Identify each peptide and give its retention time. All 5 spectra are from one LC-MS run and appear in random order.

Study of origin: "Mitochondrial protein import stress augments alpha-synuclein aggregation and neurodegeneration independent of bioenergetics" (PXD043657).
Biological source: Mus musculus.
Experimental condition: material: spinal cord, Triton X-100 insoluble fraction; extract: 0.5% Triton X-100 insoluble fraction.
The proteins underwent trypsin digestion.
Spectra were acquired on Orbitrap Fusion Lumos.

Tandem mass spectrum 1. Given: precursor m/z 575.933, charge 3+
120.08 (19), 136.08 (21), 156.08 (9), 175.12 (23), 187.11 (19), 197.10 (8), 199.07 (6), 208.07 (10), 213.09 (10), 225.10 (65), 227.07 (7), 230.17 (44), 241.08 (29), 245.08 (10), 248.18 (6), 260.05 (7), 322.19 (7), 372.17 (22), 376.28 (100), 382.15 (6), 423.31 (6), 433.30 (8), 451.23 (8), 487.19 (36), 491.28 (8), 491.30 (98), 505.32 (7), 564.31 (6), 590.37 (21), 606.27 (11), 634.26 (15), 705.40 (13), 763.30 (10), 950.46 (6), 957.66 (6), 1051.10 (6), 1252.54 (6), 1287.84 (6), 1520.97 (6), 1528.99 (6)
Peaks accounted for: 376.28 -> y(1) +K(tmt), 491.30 -> y(2) +D, 590.37 -> y(3) +V, 705.40 -> y(4) +D, 225.10 -> b(2) +SH, 372.17 -> b(3) +F, 487.19 -> b(4) +D, 634.26 -> b(5) +F, 763.30 -> b(6) +E, 382.15 -> b(6)++, 197.10 -> a(2), 606.27 -> a(5), 227.07 -> internal ED-H2O, 245.08 -> internal ED, 120.08 -> immonium F, 230.17 -> tag ion
Possible sequences:
#1 SHFDFEEEDVDK(tmt) [99%]
Elution time: 74.5 minutes

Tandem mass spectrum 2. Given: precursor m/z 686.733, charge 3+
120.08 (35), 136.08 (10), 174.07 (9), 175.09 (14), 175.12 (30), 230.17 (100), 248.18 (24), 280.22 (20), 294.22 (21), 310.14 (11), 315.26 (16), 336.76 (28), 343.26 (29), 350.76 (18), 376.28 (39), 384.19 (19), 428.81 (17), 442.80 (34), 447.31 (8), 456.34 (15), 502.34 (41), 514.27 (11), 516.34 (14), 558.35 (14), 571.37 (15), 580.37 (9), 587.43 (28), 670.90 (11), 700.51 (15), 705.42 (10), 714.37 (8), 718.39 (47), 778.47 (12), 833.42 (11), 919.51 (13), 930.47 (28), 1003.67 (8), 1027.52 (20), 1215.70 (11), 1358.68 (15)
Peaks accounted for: 175.12 -> y(1) +R, 718.39 -> y(6), 833.42 -> y(7) +D, 930.47 -> y(8) +P, 1027.52 -> y(9) +P, 514.27 -> y(9)++, 1358.68 -> y(12) +PSF, 587.43 -> b(1) +(tmt)-K(tmt), 294.22 -> b(1)++, 700.51 -> b(2) +I, 350.76 -> b(2)++, 442.80 -> b(4)++ +PS, 516.34 -> b(5)++ +F, 670.90 -> b(8)++ +PPD, 384.19 -> y(3)-NH3, 310.14 -> internal PPD, 120.08 -> immonium F, 230.17 -> tag ion
Possible sequences:
#1 (tmt)-K(tmt)IPSFPPDLGFPER [99%]
Elution time: 100.8 minutes

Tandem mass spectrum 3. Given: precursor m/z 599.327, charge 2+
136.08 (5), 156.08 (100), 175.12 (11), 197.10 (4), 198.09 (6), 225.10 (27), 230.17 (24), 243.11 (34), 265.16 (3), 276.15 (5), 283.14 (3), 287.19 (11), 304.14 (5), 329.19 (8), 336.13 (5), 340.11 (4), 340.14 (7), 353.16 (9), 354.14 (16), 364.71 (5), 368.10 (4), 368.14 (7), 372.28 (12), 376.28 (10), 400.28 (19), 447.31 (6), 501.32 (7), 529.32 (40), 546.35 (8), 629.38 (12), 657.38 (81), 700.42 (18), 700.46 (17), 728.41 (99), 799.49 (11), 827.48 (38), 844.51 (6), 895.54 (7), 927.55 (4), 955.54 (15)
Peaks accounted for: 156.08 -> y(1) +H, 243.11 -> y(2) +S, 287.19 -> b(1) +(tmt)-G, 400.28 -> b(2) +I, 529.32 -> b(3) +E, 657.38 -> b(4) +Q, 728.41 -> b(5) +A, 827.48 -> b(6) +V, 955.54 -> b(7) +Q, 225.10 -> y(2)-H2O, 353.16 -> y(3)-H2O, 354.14 -> y(3)-NH3, 372.28 -> a(2), 501.32 -> a(3), 629.38 -> a(4), 700.42 -> a(5), 799.49 -> a(6), 927.55 -> a(7), 230.17 -> tag ion
Possible sequences:
#1 (tmt)-GIEQAVQSH [99%]
Elution time: 42.8 minutes

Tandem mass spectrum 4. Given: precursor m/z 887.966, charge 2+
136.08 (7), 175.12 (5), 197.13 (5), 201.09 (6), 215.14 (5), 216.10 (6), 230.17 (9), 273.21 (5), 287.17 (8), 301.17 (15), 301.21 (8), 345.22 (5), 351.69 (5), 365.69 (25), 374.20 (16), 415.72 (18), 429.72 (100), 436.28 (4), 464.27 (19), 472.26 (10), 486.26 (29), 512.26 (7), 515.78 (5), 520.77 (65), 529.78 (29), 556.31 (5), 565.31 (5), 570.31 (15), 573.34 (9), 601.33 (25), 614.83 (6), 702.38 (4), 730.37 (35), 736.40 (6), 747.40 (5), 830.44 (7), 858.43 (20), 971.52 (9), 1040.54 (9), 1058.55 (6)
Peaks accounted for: 301.21 -> b(1) +(tmt)-A, 464.27 -> b(2) +Y, 601.33 -> b(3) +H, 730.37 -> b(4) +E, 858.43 -> b(5) +Q, 971.52 -> b(6) +L, 1058.55 -> b(7) +S, 529.78 -> b(7)++, 614.83 -> b(9)++ +VA, 1040.54 -> b(7)-H2O, 520.77 -> b(7)-H2O++, 570.31 -> b(8)-H2O++, 273.21 -> a(1), 436.28 -> a(2), 573.34 -> a(3), 702.38 -> a(4), 830.44 -> a(5), 197.13 -> internal IT-H2O, 201.09 -> internal AE, 215.14 -> internal IT, 216.10 -> internal TN, 136.08 -> immonium Y, 230.17 -> tag ion
Possible sequences:
#1 (tmt)-AYHEQLSVAEITNA [99%]
Elution time: 88.1 minutes

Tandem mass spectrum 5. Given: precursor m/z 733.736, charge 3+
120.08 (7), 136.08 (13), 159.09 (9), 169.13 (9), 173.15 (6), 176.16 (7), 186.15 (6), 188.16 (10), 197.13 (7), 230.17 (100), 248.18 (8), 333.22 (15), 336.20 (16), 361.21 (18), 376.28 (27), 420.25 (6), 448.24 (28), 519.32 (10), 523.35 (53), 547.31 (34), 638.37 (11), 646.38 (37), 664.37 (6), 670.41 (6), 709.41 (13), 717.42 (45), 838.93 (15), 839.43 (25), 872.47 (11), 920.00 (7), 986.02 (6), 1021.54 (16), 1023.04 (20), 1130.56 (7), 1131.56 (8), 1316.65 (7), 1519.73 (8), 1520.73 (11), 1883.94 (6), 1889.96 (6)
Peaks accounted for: 376.28 -> y(1) +K(tmt), 523.35 -> y(2) +F, 638.37 -> y(3) +D, 709.41 -> y(4) +A, 872.47 -> y(5) +Y, 1130.56 -> y(7) +EE, 920.00 -> y(14)++, 361.21 -> b(1) +(tmt)-M, 448.24 -> b(2) +S, 547.31 -> b(3) +V, 646.38 -> b(4) +V, 717.42 -> b(5) +A, 664.37 -> b(10)++, 838.93 -> b(13)++ +YAD, 333.22 -> a(1), 420.25 -> a(2), 519.32 -> a(3), 169.13 -> internal PV-CO, 197.13 -> internal PV, 120.08 -> immonium F, 136.08 -> immonium Y, 230.17 -> tag ion, 839.43 -> b(13)++ M+1, 1131.56 -> y(7) M+1
Possible sequences:
#1 (tmt)-MSVVAPVREEYADFK(tmt) [99%]
Elution time: 95.2 minutes